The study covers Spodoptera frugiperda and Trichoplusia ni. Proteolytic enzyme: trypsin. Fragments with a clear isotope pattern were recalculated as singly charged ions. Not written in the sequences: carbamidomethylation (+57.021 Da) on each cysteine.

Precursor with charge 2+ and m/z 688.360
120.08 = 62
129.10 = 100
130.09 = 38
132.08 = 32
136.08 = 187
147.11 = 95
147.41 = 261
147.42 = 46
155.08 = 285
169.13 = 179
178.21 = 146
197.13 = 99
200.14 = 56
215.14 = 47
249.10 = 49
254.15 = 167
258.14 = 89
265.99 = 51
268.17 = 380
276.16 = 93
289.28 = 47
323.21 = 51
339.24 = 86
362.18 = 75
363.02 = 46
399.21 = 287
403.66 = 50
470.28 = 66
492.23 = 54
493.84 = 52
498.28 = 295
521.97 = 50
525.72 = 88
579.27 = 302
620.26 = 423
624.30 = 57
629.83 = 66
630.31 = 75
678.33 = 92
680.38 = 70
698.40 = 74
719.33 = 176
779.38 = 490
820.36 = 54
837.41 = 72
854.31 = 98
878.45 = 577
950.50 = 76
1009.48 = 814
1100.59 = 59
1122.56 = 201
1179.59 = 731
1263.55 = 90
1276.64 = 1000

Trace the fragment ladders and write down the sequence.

The precursor, m/z 688.360 with charge state 2+, has neutral mass 1374.705 Da.

Series: y; read from: C-terminus; start: water plus a proton (19.018):
y1 147.11: +128.09 = K
y2 276.16: +129.05 = E
y4 492.23: +216.07 = a gap consistent with D + T, or E + S
y5 579.27: +87.04 = S
y6 678.33: +99.06 = V
y7 779.38: +101.05 = T
y8 878.45: +99.07 = V
y9 1009.48: +131.03 = M
y10 1122.56: +113.08 = L/I
y11 1179.59: +57.03 = G
y12 1276.64: +97.05 = P
From the final y ion to the whole peptide (MH+): 99.07 = V

Take a proton (1.007) as the start and read the b series from the N-terminus:
b2 197.13: +196.12 = a gap consistent with P + V
b3 254.15: +57.02 = G
b5 498.28: +244.13 = a gap consistent with F + P, or L/I + M
b7 698.40: +200.12 = a gap consistent with L/I + S, or T + V

Putting the steps together: VPGLMVTVS{216.07}EK. This is not a full sequence. L is written for L/I.

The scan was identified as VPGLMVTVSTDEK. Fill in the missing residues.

TD accounts for the 216.07 gap (calc. 216.075).
The peptide's calculated mass is 1374.706 Da.

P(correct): 0.99
Marked peaks:
y1-H2O 129.10
y1-NH3 130.09
y1 147.11
PG internal 155.08
a2 169.13
b2 197.13
b3 254.15
y2-H2O 258.14
PGL internal 268.17
y2 276.16
PGLM internal 399.21
a5 470.28
y4 492.23
b5 498.28
y5 579.27
y12-NH3^2+ 630.31
y6 678.33
b7-H2O 680.38
b7 698.40
y7 779.38
y8 878.45
y9 1009.48
y10 1122.56
y11 1179.59
y12 1276.64